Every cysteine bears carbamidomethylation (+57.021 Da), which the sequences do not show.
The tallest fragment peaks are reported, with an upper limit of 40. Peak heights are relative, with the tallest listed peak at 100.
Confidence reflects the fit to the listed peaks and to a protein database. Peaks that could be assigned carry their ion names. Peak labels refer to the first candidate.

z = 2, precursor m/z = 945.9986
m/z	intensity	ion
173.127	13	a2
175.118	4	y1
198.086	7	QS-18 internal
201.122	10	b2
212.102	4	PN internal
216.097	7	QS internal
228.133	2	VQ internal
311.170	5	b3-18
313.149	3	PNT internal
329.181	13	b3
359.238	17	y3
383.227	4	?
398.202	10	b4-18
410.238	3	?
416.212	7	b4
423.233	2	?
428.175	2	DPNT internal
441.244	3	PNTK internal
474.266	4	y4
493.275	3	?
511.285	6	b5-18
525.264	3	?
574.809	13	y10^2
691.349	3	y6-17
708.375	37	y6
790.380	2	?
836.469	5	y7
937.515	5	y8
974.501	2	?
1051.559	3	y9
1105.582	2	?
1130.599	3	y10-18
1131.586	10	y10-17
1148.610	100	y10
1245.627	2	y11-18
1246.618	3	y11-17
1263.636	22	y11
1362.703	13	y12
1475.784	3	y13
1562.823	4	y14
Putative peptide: TVQSLVDPNTKPHDLAR 99%
Modified residues: none
Elemental formula: C81H135N25O27
Precursor error: -7.0 ppm
Cleavages seen: 13 of 16
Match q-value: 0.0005
Protein match: 3,4-dihydroxy-2-butanone 4-phosphate synthase (ribB, A5FI32)
Neutral mass: 1889.983 Da

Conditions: Species sampled: Flavobacterium johnsoniae UW101. Sample details: strain: UW101; material: soluble fraction; extract: SDS-PAGE gel bands, trypsin digest. Proteolysis was carried out with trypsin. Acquired on Orbitrap Fusion Lumos.